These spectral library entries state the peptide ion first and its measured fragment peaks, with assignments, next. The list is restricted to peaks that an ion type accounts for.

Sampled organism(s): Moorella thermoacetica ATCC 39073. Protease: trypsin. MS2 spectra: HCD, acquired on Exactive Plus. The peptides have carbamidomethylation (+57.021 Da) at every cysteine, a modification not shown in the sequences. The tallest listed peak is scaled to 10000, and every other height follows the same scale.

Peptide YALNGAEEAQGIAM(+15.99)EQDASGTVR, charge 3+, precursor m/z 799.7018
<peaks>
705.350,10000 <y7>
962.451,9517 <y9>
833.408,7837 <y8>
590.325,7695 <y6>
1116.524,6787 <y11-CH4SO>
519.288,6191 <y5>
175.119,6089 <y1>
1180.521,5850 <y11>
1109.488,5444 <y10>
235.107,5244 <b2>
432.256,3904 <y4>
1045.491,3623 <y10-CH4SO>
1104.483,3584 <b11>
207.112,3567 <a2>
1087.470,2256 <b11-NH3>
219.079,2134 <AM(+15.99) internal>
1350.629,1685 <y13>
816.384,1674 <y8-NH3>
1286.630,1656 <y13-CH4SO>
848.372,1627 <b8>
944.440,1609 <y9-H2O>
348.122,1406 <AM(+15.99)E internal>
200.102,1388 <AQ internal>
274.187,1299 <y2>
277.085,1283 <M(+15.99)E internal>
919.410,1190 <b9>
348.189,1165 <b3>
228.133,1132 <LN internal>
185.128,1082 <AL internal>
831.350,1064 <b8-NH3>
242.148,992 <GIA internal>
555.243,984 <y10++>
</peaks>
How sure: secure

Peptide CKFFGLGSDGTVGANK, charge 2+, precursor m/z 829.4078
<peaks>
129.102,10000 <y1-H2O>
436.201,4739 <b3>
1075.539,3813 <y12>
289.133,3733 <b2>
905.432,3582 <y10>
1222.602,2993 <y13>
389.215,2770 <y4>
1369.674,2688 <y14>
272.105,2514 <b2-NH3>
271.121,2162 <b2-H2O>
646.353,2112 <y7>
228.134,2023 <GLG internal>
261.156,1656 <y2>
120.081,1374 <imm. F>
133.043,1297 <a1>
753.377,1155 <b6>
147.113,1126 <y1>
488.286,1109 <y5>
1018.520,995 <y11>
352.163,992 <FFG internal>
820.401,886 <precursor-H2O++>
583.269,875 <b4>
820.888,871 <precursor-NH3++>
130.086,857 <y1-NH3>
315.165,815 <y3-NH3>
848.408,806 <y9>
418.194,772 <b3-H2O>
186.088,675 <AN internal>
749.386,616 <y15++>
143.118,608 <GL-CO internal>
171.113,581 <GL internal>
372.187,534 <y4-NH3>
761.371,506 <y8>
888.407,502 <y10-NH3>
</peaks>
How sure: secure

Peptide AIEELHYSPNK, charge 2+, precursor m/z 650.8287
<peaks>
157.133,10000 <a2>
129.102,7622 <y1-H2O>
185.128,4041 <b2>
110.071,3984 <imm. H>
147.112,2596 <y1>
1116.536,2482 <y9>
445.238,2427 <y4>
358.208,2362 <y3>
745.361,2142 <y6>
608.303,1894 <y5>
136.076,1760 <imm. Y>
130.086,1680 <y1-NH3>
212.102,1449 <PN internal>
858.451,1351 <y7>
443.213,1274 <b4>
259.091,1067 <EE internal>
943.455,1060 <b8>
856.424,1059 <b7>
314.170,1020 <b3>
693.360,1001 <b6>
102.055,968 <imm. E>
558.770,947 <y9++>
987.485,911 <y8>
261.156,851 <y2>
549.768,820 <y9-H2O++>
1098.521,729 <y9-H2O>
</peaks>
How sure: secure